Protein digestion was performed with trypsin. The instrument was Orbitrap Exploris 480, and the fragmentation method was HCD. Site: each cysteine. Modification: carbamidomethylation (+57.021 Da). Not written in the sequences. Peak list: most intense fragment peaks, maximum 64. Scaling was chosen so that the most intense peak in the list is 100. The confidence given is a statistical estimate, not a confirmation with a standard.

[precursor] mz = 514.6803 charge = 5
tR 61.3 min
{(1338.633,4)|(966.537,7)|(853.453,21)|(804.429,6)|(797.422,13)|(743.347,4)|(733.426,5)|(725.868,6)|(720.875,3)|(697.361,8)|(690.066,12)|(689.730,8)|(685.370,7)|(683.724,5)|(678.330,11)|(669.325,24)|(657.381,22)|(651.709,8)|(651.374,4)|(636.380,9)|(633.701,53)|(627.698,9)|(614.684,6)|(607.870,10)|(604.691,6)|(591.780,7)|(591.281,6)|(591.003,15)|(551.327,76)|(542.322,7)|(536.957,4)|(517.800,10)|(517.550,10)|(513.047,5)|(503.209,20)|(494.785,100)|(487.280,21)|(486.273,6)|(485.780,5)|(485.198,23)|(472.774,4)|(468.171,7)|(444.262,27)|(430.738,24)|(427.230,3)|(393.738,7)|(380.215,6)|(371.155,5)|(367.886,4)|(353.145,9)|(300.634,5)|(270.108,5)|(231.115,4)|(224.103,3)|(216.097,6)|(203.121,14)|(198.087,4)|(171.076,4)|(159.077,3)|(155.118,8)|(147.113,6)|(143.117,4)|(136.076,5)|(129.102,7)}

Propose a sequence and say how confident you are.
QSATDPASGRIDVGILTTGRGAAARK (confidence 99%)

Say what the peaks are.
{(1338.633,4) b14-NH3|(966.537,7) none|(853.453,21) none|(804.429,6) none|(797.422,13) none|(743.347,4) none|(733.426,5) none|(725.868,6) b15-H2O^2+|(720.875,3) none|(697.361,8) none|(690.066,12) y21^3+ isotope|(689.730,8) y21^3+|(685.370,7) none|(683.724,5) none|(678.330,11) b14^2+|(669.325,24) b14-H2O^2+|(657.381,22) y20^3+|(651.709,8) none|(651.374,4) none|(636.380,9) y13^2+|(633.701,53) y19^3+|(627.698,9) none|(614.684,6) none|(607.870,10) y12^2+|(604.691,6) y18^3+|(591.780,7) b12-H2O^2+ isotope|(591.281,6) b12-H2O^2+|(591.003,15) none|(551.327,76) y11^2+|(542.322,7) y11-H2O^2+|(536.957,4) none|(517.800,10) none|(517.550,10) none|(513.047,5) none|(503.209,20) b5|(494.785,100) y10^2+|(487.280,21) none|(486.273,6) y10-NH3^2+|(485.780,5) y10-H2O^2+|(485.198,23) b5-H2O|(472.774,4) none|(468.171,7) none|(444.262,27) y9^2+|(430.738,24) none|(427.230,3) none|(393.738,7) y8^2+|(380.215,6) none|(371.155,5) b4-NH3|(367.886,4) y11^3+|(353.145,9) none|(300.634,5) none|(270.108,5) b3-NH3|(231.115,4) none|(224.103,3) none|(216.097,6) b2|(203.121,14) none|(198.087,4) b2-H2O|(171.076,4) none|(159.077,3) internal SA|(155.118,8) none|(147.113,6) y1|(143.117,4) none|(136.076,5) none|(129.102,7) y1-H2O}

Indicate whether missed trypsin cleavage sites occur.
3 skipped, after R10, R20 and R25.

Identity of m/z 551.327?
The peak at m/z 551.327 belongs to y11^2+, i.e. the last 11 residues (LTTGRGAAARK), charge 2+.

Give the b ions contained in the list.
b2, b5 and b14.